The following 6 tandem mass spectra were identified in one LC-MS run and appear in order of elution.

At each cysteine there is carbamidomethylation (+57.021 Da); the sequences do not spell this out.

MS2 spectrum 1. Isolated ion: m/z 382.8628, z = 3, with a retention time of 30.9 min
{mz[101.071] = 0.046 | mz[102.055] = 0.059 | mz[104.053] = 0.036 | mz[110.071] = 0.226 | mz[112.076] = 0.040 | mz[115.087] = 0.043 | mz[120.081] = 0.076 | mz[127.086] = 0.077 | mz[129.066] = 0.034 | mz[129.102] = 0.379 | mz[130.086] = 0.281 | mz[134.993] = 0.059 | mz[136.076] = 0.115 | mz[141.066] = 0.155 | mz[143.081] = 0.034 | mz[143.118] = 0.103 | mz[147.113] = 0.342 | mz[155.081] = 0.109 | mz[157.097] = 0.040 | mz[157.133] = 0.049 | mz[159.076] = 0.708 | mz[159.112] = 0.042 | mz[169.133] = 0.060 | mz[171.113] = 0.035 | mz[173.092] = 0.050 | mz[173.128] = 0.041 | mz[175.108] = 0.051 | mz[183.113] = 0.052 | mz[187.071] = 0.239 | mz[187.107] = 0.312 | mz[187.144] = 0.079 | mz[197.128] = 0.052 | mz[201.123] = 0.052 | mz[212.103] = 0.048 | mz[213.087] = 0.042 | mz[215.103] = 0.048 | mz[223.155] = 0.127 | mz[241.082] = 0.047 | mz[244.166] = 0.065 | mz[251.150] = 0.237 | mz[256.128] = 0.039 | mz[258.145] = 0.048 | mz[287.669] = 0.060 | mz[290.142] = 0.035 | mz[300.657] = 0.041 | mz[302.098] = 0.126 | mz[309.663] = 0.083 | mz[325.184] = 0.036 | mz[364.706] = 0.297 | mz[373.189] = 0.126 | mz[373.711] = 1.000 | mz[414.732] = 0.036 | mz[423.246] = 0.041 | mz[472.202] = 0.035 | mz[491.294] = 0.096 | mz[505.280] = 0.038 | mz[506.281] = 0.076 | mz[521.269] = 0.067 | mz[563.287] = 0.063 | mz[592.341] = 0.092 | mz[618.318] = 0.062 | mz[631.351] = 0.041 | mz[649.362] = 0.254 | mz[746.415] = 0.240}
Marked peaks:
147.11	y1 +K
491.29	y4 +STR
592.34	y5 +T
649.36	y6 +G
325.18	y6++
746.42	y7 +P
373.71	y7++
423.25	y8++ +V
187.07	b2 +DA
302.10	b3 +D
129.10	y1-H2O
130.09	y1-NH3
287.67	y5-H2O++
631.35	y6-H2O
364.71	y7-H2O++
414.73	y8-NH3++
159.08	a2
127.09	int. PG-CO
155.08	int. PG
169.13	int. VP-CO
187.11	int. DV-CO
197.13	int. VP
215.10	int. DV
256.13	int. PGT
Leading candidate: DADVPGTSTRK
ID confidence: confident
Calculated monoisotopic mass: 1145.5677 Da
Mass error: -1.0 ppm
Species: Homo sapiens
Order taken from the database: D1-A2, S8-R10

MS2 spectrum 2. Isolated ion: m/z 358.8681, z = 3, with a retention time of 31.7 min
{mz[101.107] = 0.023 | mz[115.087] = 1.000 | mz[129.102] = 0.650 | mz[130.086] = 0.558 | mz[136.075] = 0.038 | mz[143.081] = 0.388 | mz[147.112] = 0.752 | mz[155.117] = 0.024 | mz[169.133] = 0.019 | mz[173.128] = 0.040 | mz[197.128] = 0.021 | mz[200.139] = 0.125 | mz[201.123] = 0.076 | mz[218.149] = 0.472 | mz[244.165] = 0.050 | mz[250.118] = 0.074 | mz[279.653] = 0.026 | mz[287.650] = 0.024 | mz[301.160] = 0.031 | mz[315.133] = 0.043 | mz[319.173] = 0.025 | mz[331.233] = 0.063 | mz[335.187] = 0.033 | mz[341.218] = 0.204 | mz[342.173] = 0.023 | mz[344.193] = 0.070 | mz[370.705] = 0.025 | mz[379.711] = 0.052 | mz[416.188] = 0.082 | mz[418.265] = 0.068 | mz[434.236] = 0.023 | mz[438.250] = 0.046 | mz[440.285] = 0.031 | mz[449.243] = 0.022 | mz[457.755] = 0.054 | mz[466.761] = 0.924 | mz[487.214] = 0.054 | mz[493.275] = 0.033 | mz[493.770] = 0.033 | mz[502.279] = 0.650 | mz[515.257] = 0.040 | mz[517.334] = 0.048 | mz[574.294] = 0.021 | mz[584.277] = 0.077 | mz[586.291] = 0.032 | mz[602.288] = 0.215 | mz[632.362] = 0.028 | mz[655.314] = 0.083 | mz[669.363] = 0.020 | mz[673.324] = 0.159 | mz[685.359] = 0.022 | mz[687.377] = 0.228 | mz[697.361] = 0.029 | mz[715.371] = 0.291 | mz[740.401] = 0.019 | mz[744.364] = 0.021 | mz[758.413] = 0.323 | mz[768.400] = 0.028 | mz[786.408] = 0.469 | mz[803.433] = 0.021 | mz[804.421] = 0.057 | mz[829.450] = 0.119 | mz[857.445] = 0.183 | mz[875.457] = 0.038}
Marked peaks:
147.11	y1 +K
218.15	y2 +A
331.23	y3 +L
418.27	y4 +S
517.33	y5 +V
632.36	y6 +D
438.25	y8++ +SR
466.76	y9++ +G
502.28	y10++ +A
335.19	y10+++
143.08	b2 +AA
744.36	b8
857.45	b9 +L
129.10	y1-H2O
130.09	y1-NH3
200.14	y2-H2O
201.12	y2-NH3
457.76	y9-H2O++
493.28	y10-H2O++
493.77	y10-NH3++
115.09	a2
829.45	a9
301.16	int. GSR
416.19	int. GSRD
101.11	imm(K)
Leading candidate: AAGSRDVSLAK
ID confidence: confident
Calculated monoisotopic mass: 1073.5829 Da
Mass error: -0.4 ppm
Species: Homo sapiens
Order taken from the database: S4-R5

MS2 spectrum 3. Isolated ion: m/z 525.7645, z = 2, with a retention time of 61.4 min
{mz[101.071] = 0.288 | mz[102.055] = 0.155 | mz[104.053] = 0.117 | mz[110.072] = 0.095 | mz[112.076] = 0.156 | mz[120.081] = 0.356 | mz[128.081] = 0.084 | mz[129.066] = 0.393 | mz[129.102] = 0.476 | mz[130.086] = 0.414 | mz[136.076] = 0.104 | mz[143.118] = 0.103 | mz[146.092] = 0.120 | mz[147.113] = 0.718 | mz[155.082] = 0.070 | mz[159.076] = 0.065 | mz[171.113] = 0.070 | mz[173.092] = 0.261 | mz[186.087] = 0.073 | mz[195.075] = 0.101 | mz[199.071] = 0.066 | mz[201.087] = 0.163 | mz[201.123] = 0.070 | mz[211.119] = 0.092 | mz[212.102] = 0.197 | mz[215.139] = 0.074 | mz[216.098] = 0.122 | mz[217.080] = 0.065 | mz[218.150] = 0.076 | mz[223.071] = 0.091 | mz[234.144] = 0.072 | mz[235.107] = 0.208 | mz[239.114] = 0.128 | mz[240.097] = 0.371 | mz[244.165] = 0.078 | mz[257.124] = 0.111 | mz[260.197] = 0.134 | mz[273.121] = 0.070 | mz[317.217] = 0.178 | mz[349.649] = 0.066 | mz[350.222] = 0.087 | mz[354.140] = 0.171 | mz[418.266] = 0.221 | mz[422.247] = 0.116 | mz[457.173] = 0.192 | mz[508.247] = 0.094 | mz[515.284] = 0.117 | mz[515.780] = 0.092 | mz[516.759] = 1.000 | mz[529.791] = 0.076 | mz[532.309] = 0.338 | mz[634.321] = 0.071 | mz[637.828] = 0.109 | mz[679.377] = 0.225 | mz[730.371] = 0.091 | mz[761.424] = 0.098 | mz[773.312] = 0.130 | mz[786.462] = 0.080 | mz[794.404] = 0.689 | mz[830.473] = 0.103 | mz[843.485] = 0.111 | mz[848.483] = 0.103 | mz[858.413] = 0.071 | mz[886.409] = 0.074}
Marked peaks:
147.11	y1 +K
260.20	y2 +I
317.22	y3 +G
418.27	y4 +T
532.31	y5 +N
679.38	y6 +F
794.40	y7 +N[+0.9840]
257.12	b2 +QQ
129.10	y1-H2O
130.09	y1-NH3
201.12	y4-NH3++
515.28	y5-NH3
239.11	b2-H2O
240.10	b2-NH3
354.14	b3-H2O
886.41	b8-H2O
101.07	a1
516.76	p-H2O++
143.12	int. GI-CO
159.08	int. TG
171.11	int. GI
216.10	int. NT
273.12	int. NTG
120.08	imm(F)
Leading candidate: QQN[+0.9840]FNTGIK
ID confidence: confident
Calculated monoisotopic mass: 1049.5142 Da
Mass error: +0.3 ppm
Species: Homo sapiens
Order taken from the database: none

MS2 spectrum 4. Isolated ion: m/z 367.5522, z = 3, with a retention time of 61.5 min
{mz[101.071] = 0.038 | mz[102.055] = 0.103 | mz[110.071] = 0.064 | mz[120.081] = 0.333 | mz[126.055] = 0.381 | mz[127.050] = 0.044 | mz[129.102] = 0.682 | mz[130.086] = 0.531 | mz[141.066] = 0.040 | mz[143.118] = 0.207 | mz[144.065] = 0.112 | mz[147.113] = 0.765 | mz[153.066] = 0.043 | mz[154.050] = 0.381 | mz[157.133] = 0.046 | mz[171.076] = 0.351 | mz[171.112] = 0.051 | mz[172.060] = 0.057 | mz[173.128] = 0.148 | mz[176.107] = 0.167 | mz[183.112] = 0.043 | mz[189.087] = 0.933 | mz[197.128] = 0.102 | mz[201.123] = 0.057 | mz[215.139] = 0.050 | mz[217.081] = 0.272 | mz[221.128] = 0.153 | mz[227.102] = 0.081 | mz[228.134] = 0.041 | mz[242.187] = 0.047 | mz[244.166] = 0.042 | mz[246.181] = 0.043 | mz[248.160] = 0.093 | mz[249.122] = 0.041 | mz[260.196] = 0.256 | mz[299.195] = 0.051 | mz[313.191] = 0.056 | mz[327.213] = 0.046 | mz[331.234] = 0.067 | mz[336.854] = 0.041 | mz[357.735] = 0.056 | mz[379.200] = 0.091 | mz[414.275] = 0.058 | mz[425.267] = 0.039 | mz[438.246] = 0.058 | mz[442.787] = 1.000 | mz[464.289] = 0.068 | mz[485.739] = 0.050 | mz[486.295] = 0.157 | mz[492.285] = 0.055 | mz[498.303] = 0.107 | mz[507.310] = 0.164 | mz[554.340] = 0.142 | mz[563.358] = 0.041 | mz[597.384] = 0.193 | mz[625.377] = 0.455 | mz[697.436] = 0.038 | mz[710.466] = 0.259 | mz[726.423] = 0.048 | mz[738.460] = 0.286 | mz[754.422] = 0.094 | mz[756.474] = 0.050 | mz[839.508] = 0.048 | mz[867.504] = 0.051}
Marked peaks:
147.11	y1 +K
260.20	y2 +L
331.23	y3 +A
357.74	y6++ +RVQ
414.28	y7++ +I
442.79	y8++ +G
507.31	y9++ +E
217.08	b2 +SE
129.10	y1-H2O
130.09	y1-NH3
242.19	y2-H2O
697.44	y6-NH3
498.30	y9-H2O++
189.09	a2
327.21	int. GIR
101.07	imm(Q)
102.06	imm(E)
Leading candidate: SEGIRVQALK
ID confidence: confident
Calculated monoisotopic mass: 1099.6350 Da
Mass error: -0.2 ppm
Species: Homo sapiens
Order taken from the database: R5-Q7

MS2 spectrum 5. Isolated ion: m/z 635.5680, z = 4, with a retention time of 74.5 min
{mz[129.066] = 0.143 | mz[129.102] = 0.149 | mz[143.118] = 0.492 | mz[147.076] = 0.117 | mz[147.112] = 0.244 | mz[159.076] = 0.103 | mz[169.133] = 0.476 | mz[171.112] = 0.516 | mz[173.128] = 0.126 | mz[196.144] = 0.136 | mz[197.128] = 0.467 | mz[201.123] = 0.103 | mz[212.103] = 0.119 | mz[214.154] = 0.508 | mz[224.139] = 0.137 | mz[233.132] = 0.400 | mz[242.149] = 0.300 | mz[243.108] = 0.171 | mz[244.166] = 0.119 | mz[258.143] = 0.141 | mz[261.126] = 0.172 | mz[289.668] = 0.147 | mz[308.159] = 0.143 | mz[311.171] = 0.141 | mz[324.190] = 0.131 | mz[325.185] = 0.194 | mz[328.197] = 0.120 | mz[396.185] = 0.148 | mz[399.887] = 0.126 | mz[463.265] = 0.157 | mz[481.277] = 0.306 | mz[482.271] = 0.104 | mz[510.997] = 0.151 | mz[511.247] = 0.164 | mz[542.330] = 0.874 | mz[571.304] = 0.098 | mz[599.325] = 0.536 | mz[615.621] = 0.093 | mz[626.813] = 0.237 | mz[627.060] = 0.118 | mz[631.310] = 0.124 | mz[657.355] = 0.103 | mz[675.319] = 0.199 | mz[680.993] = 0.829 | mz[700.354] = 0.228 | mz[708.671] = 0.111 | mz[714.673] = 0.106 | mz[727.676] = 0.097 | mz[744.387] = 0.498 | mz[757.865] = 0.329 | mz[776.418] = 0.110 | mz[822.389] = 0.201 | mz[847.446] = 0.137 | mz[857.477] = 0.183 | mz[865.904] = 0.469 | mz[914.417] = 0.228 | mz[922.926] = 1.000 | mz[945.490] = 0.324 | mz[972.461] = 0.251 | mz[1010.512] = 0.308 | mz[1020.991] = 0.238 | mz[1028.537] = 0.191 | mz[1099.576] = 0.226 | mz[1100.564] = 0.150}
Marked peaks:
599.33	y10++
399.89	y10+++
700.35	y12++ +SD
757.87	y13++ +D
822.39	y14++ +E
865.90	y15++ +S
922.93	y16++ +N
615.62	y16+++
972.46	y17++ +V
1020.99	y18++ +P
680.99	y18+++
714.67	y19+++ +T
242.15	b2 +QI
914.42	y16-NH3++
224.14	b2-H2O
324.19	b3-NH3
481.28	b5-H2O
214.15	a2
631.31	p-NH3++++
258.14	int. VGT
311.17	int. PVN
Leading candidate: QIVGTPVNSEDSDTRQTSHLQAR
ID confidence: fairly confident
Calculated monoisotopic mass: 2538.2423 Da
Mass error: +0.3 ppm
Species: Homo sapiens
Order taken from the database: Q1-I2, V3-G4, S12-D13, T14-R23

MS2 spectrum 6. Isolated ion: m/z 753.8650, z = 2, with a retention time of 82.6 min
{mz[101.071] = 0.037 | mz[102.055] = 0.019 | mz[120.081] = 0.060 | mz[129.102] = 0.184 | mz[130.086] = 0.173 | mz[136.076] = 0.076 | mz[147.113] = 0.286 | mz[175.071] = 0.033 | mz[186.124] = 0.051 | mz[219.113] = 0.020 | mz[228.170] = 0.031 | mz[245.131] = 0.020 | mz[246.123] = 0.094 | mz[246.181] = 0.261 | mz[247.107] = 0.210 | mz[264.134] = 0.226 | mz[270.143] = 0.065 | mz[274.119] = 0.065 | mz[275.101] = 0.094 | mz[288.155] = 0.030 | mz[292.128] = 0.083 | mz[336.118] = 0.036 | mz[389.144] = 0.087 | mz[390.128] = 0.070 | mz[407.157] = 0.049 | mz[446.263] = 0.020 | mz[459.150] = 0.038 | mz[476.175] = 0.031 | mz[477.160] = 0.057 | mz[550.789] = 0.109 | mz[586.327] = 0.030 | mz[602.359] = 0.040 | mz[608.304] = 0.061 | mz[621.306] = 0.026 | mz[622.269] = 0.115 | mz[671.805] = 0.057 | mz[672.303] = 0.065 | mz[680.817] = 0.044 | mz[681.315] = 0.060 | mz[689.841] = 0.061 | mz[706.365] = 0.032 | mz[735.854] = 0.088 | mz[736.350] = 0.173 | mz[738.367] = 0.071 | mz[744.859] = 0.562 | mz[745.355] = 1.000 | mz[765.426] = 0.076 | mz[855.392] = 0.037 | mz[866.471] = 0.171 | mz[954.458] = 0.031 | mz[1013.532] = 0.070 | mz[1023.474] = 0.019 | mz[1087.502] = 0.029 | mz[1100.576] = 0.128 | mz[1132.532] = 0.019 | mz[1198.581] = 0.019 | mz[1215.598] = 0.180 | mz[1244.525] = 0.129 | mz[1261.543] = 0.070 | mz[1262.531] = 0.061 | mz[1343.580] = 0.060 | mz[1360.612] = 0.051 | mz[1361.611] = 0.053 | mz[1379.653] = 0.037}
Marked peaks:
147.11	y1 +K
246.18	y2 +V
446.26	y4 +AE
602.36	y5 +R
765.43	y6 +Y
866.47	y7 +T
1013.53	y8 +F
1100.58	y9 +S
550.79	y9++
1215.60	y10 +D
608.30	y10++
689.84	y11++ +Y
292.13	b2 +QY
407.16	b3 +D
1261.54	b10
1360.61	b11 +V
680.82	b11++
129.10	y1-H2O
130.09	y1-NH3
228.17	y2-H2O
1198.58	y10-NH3
681.32	y11-NH3++
274.12	b2-H2O
275.10	b2-NH3
389.14	b3-H2O
390.13	b3-NH3
476.18	b4-H2O
477.16	b4-NH3
1244.53	b10-NH3
622.27	b10-H2O++
1343.58	b11-NH3
671.81	b11-H2O++
672.30	b11-NH3++
101.07	a1
264.13	a2
744.86	p-H2O++
745.36	p-NH3++
102.06	imm(E)
120.08	imm(F)
136.08	imm(Y)
1361.61	b11 isotope
Leading candidate: QYDSFTYRAEVK
ID confidence: confident
Calculated monoisotopic mass: 1505.7151 Da
Mass error: +0.3 ppm
Species: Homo sapiens
Order taken from the database: A9-E10

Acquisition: Sample source (organism): Homo sapiens. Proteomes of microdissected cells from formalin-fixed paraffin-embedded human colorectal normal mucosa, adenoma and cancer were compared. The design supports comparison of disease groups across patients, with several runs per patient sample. Digestion protease: trypsin. Fragmentation: HCD.